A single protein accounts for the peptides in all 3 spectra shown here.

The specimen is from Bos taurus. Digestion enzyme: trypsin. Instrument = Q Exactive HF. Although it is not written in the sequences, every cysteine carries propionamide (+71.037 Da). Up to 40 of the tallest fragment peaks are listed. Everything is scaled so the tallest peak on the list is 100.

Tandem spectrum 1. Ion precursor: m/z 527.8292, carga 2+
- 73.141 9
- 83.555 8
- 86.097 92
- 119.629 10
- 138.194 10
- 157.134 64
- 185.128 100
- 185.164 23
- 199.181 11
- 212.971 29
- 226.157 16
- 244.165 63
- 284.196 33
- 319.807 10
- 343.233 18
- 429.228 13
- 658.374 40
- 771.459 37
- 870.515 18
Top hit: ALVITVDVPK (firm)
Fragment ions:
86.097,imm(L/I)
157.134,a(2)
185.128,b(2)
244.165,y(2)
284.196,b(3)
343.233,y(3)
658.374,y(6)
771.459,y(7)

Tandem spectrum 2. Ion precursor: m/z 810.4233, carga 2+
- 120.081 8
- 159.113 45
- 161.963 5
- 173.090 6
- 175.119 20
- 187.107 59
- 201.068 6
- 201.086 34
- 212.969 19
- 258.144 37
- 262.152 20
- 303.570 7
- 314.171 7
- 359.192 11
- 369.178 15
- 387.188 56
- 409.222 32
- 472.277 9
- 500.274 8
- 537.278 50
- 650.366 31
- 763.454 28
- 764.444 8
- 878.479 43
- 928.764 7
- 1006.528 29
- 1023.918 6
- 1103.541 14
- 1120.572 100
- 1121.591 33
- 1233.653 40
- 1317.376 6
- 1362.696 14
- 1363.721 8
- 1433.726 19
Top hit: SVAEINQDLIQFSR (firm)
Fragment ions:
120.081,imm(F)
159.113,a(2)
173.090,int. AE-CO
175.119,y(1)
187.107,b(2)
201.086,int. AE
258.144,b(3)
262.152,y(2)
314.171,int. AEI
359.192,a(4)
369.178,b(4)-H2O
387.188,b(4)
409.222,y(3)
472.277,a(5)
500.274,b(5)
537.278,y(4)
650.366,y(5)
763.454,y(6)
878.479,y(7)
1006.528,y(8)
1103.541,y(9)-NH3
1120.572,y(9)
1233.653,y(10)
1362.696,y(11)
1433.726,y(12)

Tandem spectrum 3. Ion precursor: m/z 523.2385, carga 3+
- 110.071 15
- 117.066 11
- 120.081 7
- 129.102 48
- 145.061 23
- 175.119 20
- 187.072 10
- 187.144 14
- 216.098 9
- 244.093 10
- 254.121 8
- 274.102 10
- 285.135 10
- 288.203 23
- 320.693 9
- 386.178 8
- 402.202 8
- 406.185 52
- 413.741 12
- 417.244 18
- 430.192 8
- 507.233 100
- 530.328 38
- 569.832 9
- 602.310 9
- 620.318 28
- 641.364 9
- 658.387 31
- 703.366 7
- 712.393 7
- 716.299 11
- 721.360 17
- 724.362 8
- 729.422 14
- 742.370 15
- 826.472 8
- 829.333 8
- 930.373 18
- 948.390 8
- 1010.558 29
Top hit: NEFHTSMTLTGCR (firm)
Fragment ions:
110.071,imm(H)
120.081,imm(F)
175.119,y(1)
216.098,a(2)
244.093,b(2)
254.121,y(4) 2+
285.135,int. FH
406.185,y(3)
507.233,y(4)
602.310,y(5)-H2O
620.318,y(5)
716.299,b(6)
721.360,y(6)
829.333,b(7)-H2O
930.373,b(8)-H2O
948.390,b(8)
Another precursor seems to contribute: SGEGVKPSPAQLELR, 3+, precursor 523.29. Ions: b(2) 145.061, b(3) 274.102, y(2) 288.203, y(3) 417.244, b(5) 430.192, y(4) 530.328, y(5) 658.387, y(6) 729.422, b(8) 742.370, y(7) 826.472, y(9) 1010.558

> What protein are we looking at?
2-Hydroxyacid oxidase 2 (HAO2, Q3ZBW2).

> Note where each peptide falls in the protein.
ALVITVDVPK (152-161), NEFHTSMTLTGCR (326-338), SVAEINQDLIQFSR (339-352).

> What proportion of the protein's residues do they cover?
37 of 353 residues; coverage 10%.